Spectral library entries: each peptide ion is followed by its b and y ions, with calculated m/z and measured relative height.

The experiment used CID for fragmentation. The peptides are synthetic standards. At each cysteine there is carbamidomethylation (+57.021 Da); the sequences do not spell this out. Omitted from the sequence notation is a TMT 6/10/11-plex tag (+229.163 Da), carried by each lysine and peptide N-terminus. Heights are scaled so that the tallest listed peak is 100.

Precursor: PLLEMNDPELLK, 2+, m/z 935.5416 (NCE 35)
<peaks>
peak_mz=376.276, int=14, ion=y1
peak_mz=440.307, int=9, ion=b2
peak_mz=472.287, int=2, ion=y6(2+)
peak_mz=489.360, int=6, ion=y2
peak_mz=529.308, int=41, ion=y7(2+)
peak_mz=553.391, int=10, ion=b3
peak_mz=602.444, int=9, ion=y3
peak_mz=682.434, int=16, ion=b4
peak_mz=715.892, int=3, ion=y10(2+)
peak_mz=731.486, int=2, ion=y4
peak_mz=813.474, int=8, ion=b5
peak_mz=828.539, int=100, ion=y5
peak_mz=927.517, int=8, ion=b6
peak_mz=943.566, int=2, ion=y6
peak_mz=1042.544, int=79, ion=b7
peak_mz=1057.609, int=5, ion=y7
peak_mz=1188.650, int=8, ion=y8
peak_mz=1268.639, int=5, ion=b9
peak_mz=1317.692, int=7, ion=y9
peak_mz=1381.724, int=5, ion=b10
peak_mz=1430.776, int=3, ion=y10
peak_mz=1494.807, int=7, ion=b11
</peaks>

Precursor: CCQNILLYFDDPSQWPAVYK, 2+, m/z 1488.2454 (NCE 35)
<peaks>
peak_mz=539.339, int=12, ion=y2
peak_mz=550.232, int=2, ion=b2
peak_mz=638.407, int=5, ion=y3
peak_mz=678.290, int=3, ion=b3
peak_mz=709.445, int=2, ion=y4
peak_mz=792.333, int=19, ion=b4
peak_mz=806.497, int=46, ion=y5
peak_mz=905.417, int=27, ion=b5
peak_mz=992.577, int=16, ion=y6
peak_mz=1018.501, int=36, ion=b6
peak_mz=1120.635, int=4, ion=y7
peak_mz=1131.585, int=43, ion=b7
peak_mz=1149.604, int=2, ion=y17(2+)
peak_mz=1207.667, int=5, ion=y8
peak_mz=1213.633, int=3, ion=y18(2+)
peak_mz=1293.649, int=2, ion=y19(2+)
peak_mz=1294.649, int=26, ion=b8
peak_mz=1304.720, int=100, ion=y9
peak_mz=1419.747, int=27, ion=y10
peak_mz=1441.717, int=11, ion=b9
peak_mz=1534.774, int=6, ion=y11
peak_mz=1556.744, int=28, ion=b10
peak_mz=1671.771, int=70, ion=b11
peak_mz=1681.842, int=14, ion=y12
peak_mz=1844.906, int=14, ion=y13
peak_mz=1855.856, int=2, ion=b13
peak_mz=1957.990, int=7, ion=y14
peak_mz=1983.914, int=6, ion=b14
</peaks>

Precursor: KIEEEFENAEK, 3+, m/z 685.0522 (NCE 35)
<peaks>
peak_mz=294.218, int=12, ion=b1(2+)
peak_mz=376.276, int=59, ion=y1
peak_mz=576.355, int=65, ion=y3
peak_mz=587.428, int=10, ion=b1
peak_mz=690.398, int=65, ion=y4
peak_mz=700.512, int=4, ion=b2
peak_mz=739.401, int=100, ion=b8(2+)
peak_mz=774.919, int=67, ion=b9(2+)
peak_mz=819.441, int=43, ion=y5
peak_mz=829.555, int=8, ion=b3
peak_mz=839.440, int=47, ion=b10(2+)
peak_mz=958.597, int=8, ion=b4
peak_mz=966.509, int=33, ion=y6
peak_mz=1087.640, int=16, ion=b5
peak_mz=1095.552, int=12, ion=y7
peak_mz=1224.595, int=10, ion=y8
peak_mz=1234.708, int=6, ion=b6
peak_mz=1353.637, int=4, ion=y9
peak_mz=1363.751, int=6, ion=b7
peak_mz=1466.721, int=2, ion=y10
</peaks>

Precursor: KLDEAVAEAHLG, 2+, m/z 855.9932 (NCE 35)
<peaks>
peak_mz=326.182, int=6, ion=y3
peak_mz=397.219, int=3, ion=y4
peak_mz=526.262, int=2, ion=y5
peak_mz=557.847, int=6, ion=b6(2+)
peak_mz=587.428, int=3, ion=b1
peak_mz=593.366, int=6, ion=b7(2+)
peak_mz=597.299, int=3, ion=y6
peak_mz=657.887, int=19, ion=b8(2+)
peak_mz=693.406, int=69, ion=b9(2+)
peak_mz=700.512, int=1, ion=b2
peak_mz=761.935, int=100, ion=b10(2+)
peak_mz=767.405, int=4, ion=y8
peak_mz=815.539, int=18, ion=b3
peak_mz=818.477, int=82, ion=b11(2+)
peak_mz=896.447, int=5, ion=y9
peak_mz=944.582, int=4, ion=b4
peak_mz=1015.619, int=3, ion=b5
peak_mz=1114.687, int=10, ion=b6
peak_mz=1124.558, int=1, ion=y11
peak_mz=1185.724, int=7, ion=b7
peak_mz=1314.767, int=14, ion=b8
peak_mz=1385.804, int=24, ion=b9
</peaks>

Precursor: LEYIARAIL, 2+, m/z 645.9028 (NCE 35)
<peaks>
peak_mz=245.186, int=2, ion=y2
peak_mz=316.223, int=5, ion=y3
peak_mz=343.254, int=38, ion=b1
peak_mz=410.258, int=3, ion=y7(2+)
peak_mz=472.297, int=49, ion=b2
peak_mz=474.779, int=14, ion=y8(2+)
peak_mz=488.295, int=100, ion=b6(2+)
peak_mz=523.813, int=46, ion=b7(2+)
peak_mz=543.361, int=11, ion=y5
peak_mz=580.355, int=70, ion=b8(2+)
peak_mz=635.360, int=23, ion=b3
peak_mz=656.445, int=11, ion=y6
peak_mz=748.444, int=47, ion=b4
peak_mz=819.481, int=72, ion=b5
peak_mz=948.551, int=67, ion=y8
peak_mz=975.582, int=2, ion=b6
peak_mz=1046.620, int=3, ion=b7
peak_mz=1159.704, int=1, ion=b8
</peaks>

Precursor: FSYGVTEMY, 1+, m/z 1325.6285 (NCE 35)
<peaks>
peak_mz=377.239, int=1, ion=b1
peak_mz=464.271, int=7, ion=b2
peak_mz=627.334, int=9, ion=b3
peak_mz=684.355, int=21, ion=b4
peak_mz=783.424, int=32, ion=b5
peak_mz=884.472, int=16, ion=b6
peak_mz=1013.514, int=64, ion=b7
peak_mz=1144.555, int=100, ion=b8
</peaks>

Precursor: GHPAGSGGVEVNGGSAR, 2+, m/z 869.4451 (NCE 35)
<peaks>
peak_mz=287.192, int=8, ion=b1
peak_mz=424.251, int=48, ion=b2
peak_mz=425.722, int=2, ion=b8(2+)
peak_mz=447.231, int=4, ion=y5
peak_mz=521.303, int=4, ion=b3
peak_mz=539.778, int=2, ion=b10(2+)
peak_mz=561.274, int=3, ion=y6
peak_mz=589.312, int=4, ion=b11(2+)
peak_mz=592.340, int=12, ion=b4
peak_mz=609.297, int=1, ion=y14(2+)
peak_mz=649.362, int=4, ion=b5
peak_mz=657.823, int=7, ion=y15(2+)
peak_mz=660.342, int=23, ion=y7
peak_mz=703.355, int=3, ion=b14(2+)
peak_mz=726.353, int=7, ion=y16(2+)
peak_mz=736.394, int=4, ion=b6
peak_mz=782.389, int=4, ion=b16(2+)
peak_mz=789.385, int=12, ion=y8
peak_mz=793.415, int=3, ion=b7
peak_mz=850.437, int=3, ion=b8
peak_mz=888.453, int=2, ion=y9
peak_mz=945.475, int=3, ion=y10
peak_mz=949.505, int=8, ion=b9
peak_mz=1002.496, int=10, ion=y11
peak_mz=1078.548, int=18, ion=b10
peak_mz=1089.528, int=5, ion=y12
peak_mz=1146.550, int=19, ion=y13
peak_mz=1177.616, int=5, ion=b11
peak_mz=1217.587, int=10, ion=y14
peak_mz=1291.659, int=5, ion=b12
peak_mz=1314.640, int=100, ion=y15
peak_mz=1348.681, int=1, ion=b13
peak_mz=1451.699, int=6, ion=y16
peak_mz=1492.734, int=1, ion=b15
peak_mz=1563.771, int=5, ion=b16
</peaks>

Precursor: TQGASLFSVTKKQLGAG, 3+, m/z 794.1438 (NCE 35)
<peaks>
peak_mz=331.218, int=20, ion=b1
peak_mz=445.241, int=4, ion=y5
peak_mz=459.276, int=28, ion=b2
peak_mz=516.298, int=20, ion=b3
peak_mz=580.382, int=16, ion=y7(2+)
peak_mz=587.335, int=36, ion=b4
peak_mz=630.906, int=44, ion=y8(2+)
peak_mz=674.367, int=72, ion=b5
peak_mz=680.440, int=32, ion=y9(2+)
peak_mz=723.956, int=40, ion=y10(2+)
peak_mz=797.490, int=12, ion=y11(2+)
peak_mz=802.498, int=44, ion=y6
peak_mz=854.032, int=32, ion=y12(2+)
peak_mz=897.548, int=52, ion=y13(2+)
peak_mz=933.067, int=20, ion=y14(2+)
peak_mz=934.520, int=44, ion=b7
peak_mz=961.577, int=96, ion=y15(2+)
peak_mz=968.595, int=36, ion=b12(2+)
peak_mz=1021.552, int=32, ion=b8
peak_mz=1025.607, int=100, ion=y16(2+)
peak_mz=1032.625, int=20, ion=b13(2+)
peak_mz=1089.167, int=24, ion=b14(2+)
peak_mz=1117.677, int=8, ion=b15(2+)
peak_mz=1120.620, int=16, ion=b9
peak_mz=1159.756, int=20, ion=y7
peak_mz=1221.668, int=12, ion=b10
peak_mz=1260.804, int=52, ion=y8
peak_mz=1359.872, int=8, ion=y9
peak_mz=1446.904, int=16, ion=y10
peak_mz=1593.973, int=8, ion=y11
</peaks>

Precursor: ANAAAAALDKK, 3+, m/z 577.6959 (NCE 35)
<peaks>
peak_mz=188.642, int=2, ion=y1(2+)
peak_mz=301.207, int=10, ion=b1
peak_mz=367.270, int=100, ion=y2(2+)
peak_mz=376.276, int=35, ion=y1
peak_mz=415.250, int=11, ion=b2
peak_mz=424.784, int=6, ion=y3(2+)
peak_mz=481.326, int=15, ion=y4(2+)
peak_mz=486.287, int=11, ion=b3
peak_mz=516.845, int=11, ion=y5(2+)
peak_mz=552.363, int=10, ion=y6(2+)
peak_mz=557.324, int=29, ion=b4
peak_mz=587.882, int=6, ion=y7(2+)
peak_mz=623.400, int=13, ion=y8(2+)
peak_mz=628.362, int=13, ion=b5
peak_mz=658.919, int=13, ion=y9(2+)
peak_mz=678.406, int=11, ion=b10(2+)
peak_mz=699.399, int=13, ion=b6
peak_mz=715.940, int=13, ion=y10(2+)
peak_mz=733.534, int=11, ion=y2
peak_mz=770.436, int=13, ion=b7
peak_mz=848.561, int=10, ion=y3
peak_mz=883.520, int=3, ion=b8
peak_mz=961.645, int=5, ion=y4
peak_mz=998.547, int=55, ion=b9
peak_mz=1032.682, int=3, ion=y5
peak_mz=1103.719, int=3, ion=y6
peak_mz=1174.756, int=3, ion=y7
</peaks>

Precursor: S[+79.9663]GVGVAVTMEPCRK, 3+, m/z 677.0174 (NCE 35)
<peaks>
peak_mz=376.276, int=17, ion=y1
peak_mz=395.234, int=64, ion=y4(2+)
peak_mz=397.169, int=15, ion=b1
peak_mz=454.190, int=3, ion=b2
peak_mz=459.755, int=5, ion=y5(2+)
peak_mz=525.275, int=16, ion=y6(2+)
peak_mz=532.377, int=2, ion=y2
peak_mz=553.258, int=14, ion=b3
peak_mz=575.799, int=17, ion=y7(2+)
peak_mz=610.280, int=11, ion=b4
peak_mz=625.333, int=19, ion=y8(2+)
peak_mz=660.852, int=27, ion=y9(2+)
peak_mz=692.407, int=2, ion=y3
peak_mz=709.348, int=17, ion=b5
peak_mz=710.386, int=17, ion=y10(2+)
peak_mz=738.897, int=78, ion=y11(2+)
peak_mz=780.385, int=12, ion=b6
peak_mz=788.431, int=23, ion=y12(2+)
peak_mz=789.460, int=19, ion=y4
peak_mz=816.942, int=100, ion=y13(2+)
peak_mz=827.388, int=6, ion=b13(2+)
peak_mz=879.454, int=55, ion=b7
peak_mz=918.503, int=7, ion=y5
peak_mz=1049.543, int=3, ion=y6
peak_mz=1150.591, int=5, ion=y7
peak_mz=1240.585, int=9, ion=b10
peak_mz=1249.659, int=1, ion=y8
peak_mz=1320.697, int=2, ion=y9
</peaks>

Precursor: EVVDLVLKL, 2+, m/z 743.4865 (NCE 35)
<peaks>
peak_mz=359.213, int=14, ion=b1
peak_mz=458.281, int=16, ion=b2
peak_mz=489.360, int=13, ion=y2
peak_mz=514.849, int=4, ion=y7(2+)
peak_mz=557.350, int=10, ion=b3
peak_mz=564.384, int=6, ion=y8(2+)
peak_mz=602.444, int=16, ion=y3
peak_mz=672.377, int=47, ion=b4
peak_mz=677.939, int=100, ion=b8(2+)
peak_mz=701.512, int=18, ion=y4
peak_mz=785.461, int=13, ion=b5
peak_mz=814.596, int=35, ion=y5
peak_mz=884.529, int=14, ion=b6
peak_mz=929.623, int=12, ion=y6
peak_mz=997.613, int=10, ion=b7
peak_mz=1028.692, int=12, ion=y7
peak_mz=1127.760, int=11, ion=y8
</peaks>

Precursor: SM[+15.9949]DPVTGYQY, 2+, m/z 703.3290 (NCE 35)
<peaks>
peak_mz=310.140, int=23, ion=y2
peak_mz=464.238, int=3, ion=b2
peak_mz=473.203, int=6, ion=y3
peak_mz=530.225, int=13, ion=y4
peak_mz=579.265, int=11, ion=b3
peak_mz=631.272, int=59, ion=y5
peak_mz=676.317, int=3, ion=b4
peak_mz=775.386, int=100, ion=b5
peak_mz=827.393, int=8, ion=y7
peak_mz=876.433, int=44, ion=b6
peak_mz=933.455, int=46, ion=b7
peak_mz=942.420, int=3, ion=y8
peak_mz=1096.518, int=68, ion=b8
peak_mz=1224.577, int=2, ion=b9
</peaks>

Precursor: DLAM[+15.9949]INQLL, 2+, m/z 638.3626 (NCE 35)
<peaks>
peak_mz=245.186, int=37, ion=y2
peak_mz=487.287, int=37, ion=y4
peak_mz=529.318, int=50, ion=b3
peak_mz=600.372, int=37, ion=y5
peak_mz=676.354, int=37, ion=b4
peak_mz=747.407, int=12, ion=y6
peak_mz=789.438, int=87, ion=b5
peak_mz=903.481, int=37, ion=b6
peak_mz=1031.539, int=100, ion=b7
</peaks>

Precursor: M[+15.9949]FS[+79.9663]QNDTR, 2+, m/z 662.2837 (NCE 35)
<peaks>
peak_mz=276.167, int=100, ion=y2
peak_mz=377.206, int=4, ion=b1
peak_mz=391.194, int=3, ion=y3
peak_mz=474.185, int=3, ion=y7(2+)
peak_mz=505.237, int=5, ion=y4
peak_mz=524.274, int=5, ion=b2
peak_mz=633.295, int=21, ion=y5
peak_mz=800.293, int=2, ion=y6
peak_mz=933.374, int=5, ion=b5
peak_mz=947.362, int=3, ion=y7
peak_mz=1048.401, int=61, ion=b6
peak_mz=1149.448, int=2, ion=b7
</peaks>